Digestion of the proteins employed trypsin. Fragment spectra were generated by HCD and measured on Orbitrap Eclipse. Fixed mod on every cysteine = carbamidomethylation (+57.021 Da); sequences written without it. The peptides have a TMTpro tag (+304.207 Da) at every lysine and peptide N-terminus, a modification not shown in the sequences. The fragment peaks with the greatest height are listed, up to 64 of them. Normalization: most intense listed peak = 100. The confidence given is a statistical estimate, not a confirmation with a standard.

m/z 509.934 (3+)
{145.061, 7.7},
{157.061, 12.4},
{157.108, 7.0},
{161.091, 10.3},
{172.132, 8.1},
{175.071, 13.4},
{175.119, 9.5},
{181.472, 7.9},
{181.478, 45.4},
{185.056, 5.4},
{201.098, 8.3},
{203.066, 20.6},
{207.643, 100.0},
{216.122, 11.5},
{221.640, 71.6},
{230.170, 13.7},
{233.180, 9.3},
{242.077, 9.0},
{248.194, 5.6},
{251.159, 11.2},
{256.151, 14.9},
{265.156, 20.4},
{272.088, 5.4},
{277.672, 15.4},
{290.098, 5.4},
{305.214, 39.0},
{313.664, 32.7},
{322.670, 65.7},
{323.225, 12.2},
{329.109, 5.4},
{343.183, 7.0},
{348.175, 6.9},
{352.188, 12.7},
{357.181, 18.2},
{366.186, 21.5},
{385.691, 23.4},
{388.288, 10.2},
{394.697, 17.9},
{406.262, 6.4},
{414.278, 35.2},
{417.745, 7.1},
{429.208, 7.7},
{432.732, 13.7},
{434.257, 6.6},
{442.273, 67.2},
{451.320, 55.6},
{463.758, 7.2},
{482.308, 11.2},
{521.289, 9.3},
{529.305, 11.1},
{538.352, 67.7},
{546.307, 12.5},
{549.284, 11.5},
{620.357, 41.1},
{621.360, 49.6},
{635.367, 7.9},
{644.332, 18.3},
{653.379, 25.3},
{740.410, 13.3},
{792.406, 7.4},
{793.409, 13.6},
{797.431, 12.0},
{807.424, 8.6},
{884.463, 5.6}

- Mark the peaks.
  451.32 is y1, 538.35 is y2, 653.38 is y3, 740.41 is y4, 797.43 is y5, 884.46 is y6, 442.27 is b1, 221.64 is b1(2+), 529.31 is b2, 265.16 is b2(2+), 644.33 is b3, 322.67 is b3(2+), 366.19 is b4(2+), 394.70 is b5(2+), 635.37 is y3-H2O, 256.15 is b2-H2O(2+), 313.66 is b3-H2O(2+), 357.18 is b4-H2O(2+), 385.69 is b5-H2O(2+), 429.21 is b6-H2O(2+), 414.28 is a1, 145.06 is internal SG, 175.07 is internal SD-CO, 185.06 is internal SD-H2O, 203.07 is internal SD, 272.09 is internal SDS-H2O, 290.10 is internal SDS, 305.21 is tag ion

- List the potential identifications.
  HSDSGSDSK
ID confidence: 99%

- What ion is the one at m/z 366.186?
  m/z: 366.186 | Ion: b4(2+) | Description: the first 4 residues (HSDS), charge 2+

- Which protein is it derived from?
  Protein bassoon (BSN, Q9UPA5, Homo sapiens), residues 2636 to 2644 (other genes whose proteins hold it: 1).